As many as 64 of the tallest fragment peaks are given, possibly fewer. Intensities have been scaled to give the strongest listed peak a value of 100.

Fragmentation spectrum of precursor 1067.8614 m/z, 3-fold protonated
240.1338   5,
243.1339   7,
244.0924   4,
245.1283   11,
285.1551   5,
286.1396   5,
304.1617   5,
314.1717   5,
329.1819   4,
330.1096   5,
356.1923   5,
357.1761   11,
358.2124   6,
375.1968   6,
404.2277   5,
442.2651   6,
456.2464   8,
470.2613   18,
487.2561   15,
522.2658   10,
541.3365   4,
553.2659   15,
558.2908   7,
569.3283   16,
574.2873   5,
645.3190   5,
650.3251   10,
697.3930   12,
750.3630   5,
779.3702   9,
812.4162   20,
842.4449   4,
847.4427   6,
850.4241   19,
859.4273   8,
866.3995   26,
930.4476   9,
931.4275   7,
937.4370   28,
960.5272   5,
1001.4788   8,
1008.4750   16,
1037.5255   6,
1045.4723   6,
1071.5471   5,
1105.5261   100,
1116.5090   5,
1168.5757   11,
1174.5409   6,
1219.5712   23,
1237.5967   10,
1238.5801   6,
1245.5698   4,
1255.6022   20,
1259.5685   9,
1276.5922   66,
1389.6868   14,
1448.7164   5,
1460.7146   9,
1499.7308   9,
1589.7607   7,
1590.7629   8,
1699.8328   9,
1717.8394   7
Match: LGN[Deamidated]ALVQDPQMSPFLEALGNPAASEQFAER
Estimated probability: 85%
Alternatives: none
PTMs: deamidation on N3
Molecular formula: C140H217N37O47S
Calculated mass: 3200.5448 Da
Mass error: +5.5 ppm
Matched intensity: 81%
Cleavages seen: 24 of 29
Measured neutral mass: 3200.562 Da
Order not fixed by the main ion series: L1-N3, P9-Q10, P13-F14, E29-R30
Ions assigned:
- 240.1338: int. PAA
- 243.1339: int. LE
- 244.0924: int. QD
- 245.1283: int. PF
- 285.1551: int. LGN
- 286.1396: b3
- 304.1617: y2
- 314.1717: int. LEA
- 329.1819: a4
- 356.1923: int. ALGN
- 357.1761: b4
- 358.2124: int. PFL
- 375.1968: y3
- 442.2651: a5
- 456.2464: int. LVQD
- 470.2613: b5
- 487.2561: int. PFLE
- 522.2658: y4
- 541.3365: a6
- 553.2659: y10++
- 558.2908: int. PFLEA
- 569.3283: b6
- 650.3251: y5
- 697.3930: b7
- 779.3702: y6
- 812.4162: b8
- 866.3995: y7
- 937.4370: y8
- 1008.4750: y9
- 1037.5255: b10
- 1105.5261: y10
- 1168.5757: b11
- 1219.5712: y11
- 1237.5967: b12-H2O
- 1238.5801: b12-NH3
- 1255.6022: b12
- 1259.5685: y12-NH3
- 1276.5922: y12
- 1389.6868: y13
- 1460.7146: y14
- 1499.7308: b14
- 1589.7607: y15
- 1590.7629: y15 isotope

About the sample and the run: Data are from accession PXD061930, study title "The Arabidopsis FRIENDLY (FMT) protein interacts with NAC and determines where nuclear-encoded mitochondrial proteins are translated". The analysed material came from Arabidopsis thaliana. Conditions of this sample: material: seedlings; time: 8 days growth, 6 h biotin labelling; medium: liquid medium; extract: streptavidin-purified biotinylated proteins, on-bead trypsin digest. Digestion: trypsin. Mass spectrometer used: Q Exactive Plus.